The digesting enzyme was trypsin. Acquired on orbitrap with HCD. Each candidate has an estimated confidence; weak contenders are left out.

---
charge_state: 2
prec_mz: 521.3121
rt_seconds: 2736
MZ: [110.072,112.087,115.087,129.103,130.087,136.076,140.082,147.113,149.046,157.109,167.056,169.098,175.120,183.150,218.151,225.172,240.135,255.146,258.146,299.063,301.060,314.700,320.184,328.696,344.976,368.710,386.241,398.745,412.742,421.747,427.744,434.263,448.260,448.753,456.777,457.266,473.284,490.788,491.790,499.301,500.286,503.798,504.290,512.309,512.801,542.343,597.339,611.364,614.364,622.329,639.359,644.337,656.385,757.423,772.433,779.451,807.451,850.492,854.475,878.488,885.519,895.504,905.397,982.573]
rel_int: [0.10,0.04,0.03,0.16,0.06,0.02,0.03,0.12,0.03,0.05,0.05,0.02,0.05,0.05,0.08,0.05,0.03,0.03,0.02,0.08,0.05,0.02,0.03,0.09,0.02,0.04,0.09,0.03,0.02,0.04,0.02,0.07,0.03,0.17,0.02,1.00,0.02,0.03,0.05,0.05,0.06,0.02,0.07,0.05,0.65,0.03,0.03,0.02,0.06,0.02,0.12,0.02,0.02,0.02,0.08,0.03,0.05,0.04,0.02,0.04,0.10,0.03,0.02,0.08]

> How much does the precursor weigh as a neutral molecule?
That works out to 1040.610 Da: (m/z − 1.00728) × 2.

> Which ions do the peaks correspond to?
147.11 [y1], 218.15 [y2], 386.24 [y4], 542.34 [y5], 772.43 [y7], 885.52 [y8], 500.29 [b4], 656.39 [b5], 328.70 [b5 2+], 412.74 [b7 2+], 448.26 [b8 2+], 129.10 [y1-H2O], 130.09 [y1-NH3], 639.36 [b5-NH3], 320.18 [b5-NH3 2+], 368.71 [b6-NH3 2+], 807.45 [b7-NH3], 878.49 [b8-NH3], 512.31 [prec-H2O 2+], 512.80 [prec-NH3 2+], 240.14 [internal PAA], 112.09 [imm. R-NH3]

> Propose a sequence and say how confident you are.
RLTERPAAK
Match confidence: confident